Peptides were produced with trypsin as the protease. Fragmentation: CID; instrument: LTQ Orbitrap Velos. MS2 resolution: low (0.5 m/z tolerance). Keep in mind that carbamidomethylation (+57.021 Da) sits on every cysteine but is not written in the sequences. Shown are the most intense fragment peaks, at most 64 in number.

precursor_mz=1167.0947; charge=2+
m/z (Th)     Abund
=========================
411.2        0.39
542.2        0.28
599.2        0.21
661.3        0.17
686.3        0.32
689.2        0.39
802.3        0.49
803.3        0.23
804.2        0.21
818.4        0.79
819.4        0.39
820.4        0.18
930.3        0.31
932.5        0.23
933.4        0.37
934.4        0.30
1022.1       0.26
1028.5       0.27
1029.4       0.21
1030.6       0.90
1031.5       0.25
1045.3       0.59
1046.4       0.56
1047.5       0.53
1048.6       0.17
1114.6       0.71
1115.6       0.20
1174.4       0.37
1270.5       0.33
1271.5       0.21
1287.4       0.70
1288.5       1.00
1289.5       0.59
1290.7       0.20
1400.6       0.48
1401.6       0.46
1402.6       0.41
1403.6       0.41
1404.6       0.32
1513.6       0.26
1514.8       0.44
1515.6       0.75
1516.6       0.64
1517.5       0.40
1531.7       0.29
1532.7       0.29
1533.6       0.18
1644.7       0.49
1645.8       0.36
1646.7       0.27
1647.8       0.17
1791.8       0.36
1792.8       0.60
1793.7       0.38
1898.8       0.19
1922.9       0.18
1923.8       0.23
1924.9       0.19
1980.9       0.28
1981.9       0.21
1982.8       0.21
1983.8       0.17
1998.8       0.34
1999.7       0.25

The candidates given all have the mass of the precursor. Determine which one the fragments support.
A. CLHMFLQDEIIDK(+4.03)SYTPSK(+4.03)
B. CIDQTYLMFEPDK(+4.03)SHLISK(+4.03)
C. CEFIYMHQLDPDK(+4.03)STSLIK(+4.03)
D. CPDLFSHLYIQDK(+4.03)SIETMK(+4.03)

Option: A; peptide: CLHMFLQDEIIDK(+4.03)SYTPSK(+4.03). A count of matched b and y ions gives 25 for A, 6 for B, 1 for C and 0 for D.

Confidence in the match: high, 99%
Labelled peaks:
599.2,y5
686.3,y6
818.4,y7
933.4,y8
1288.5,y11
1403.6,y12
1531.7,y13
1644.7,y14
1791.8,y15
1922.9,y16
1030.6,y17²⁺
411.2,b3
542.2,b4
689.2,b5
802.3,b6
930.3,b7
1045.3,b8
1174.4,b9
1287.4,b10
1400.6,b11
1515.6,b12
1647.8,b13
1998.8,b16
1513.6,y13-H2O
1270.5,b10-NH3
1980.9,b16-H2O
661.3,a5
1028.5,y9-H2O or b8-NH3
803.3,b6 13C
819.4,y7 13C
1271.5,b10-NH3 13C
1289.5,y11 13C
1401.6,b11 13C
1404.6,y12 13C
1516.6,b12 13C
1532.7,y13 13C
1645.8,y14 13C
1923.8,y16 13C
1981.9,b16-H2O 13C
1999.7,b16 13C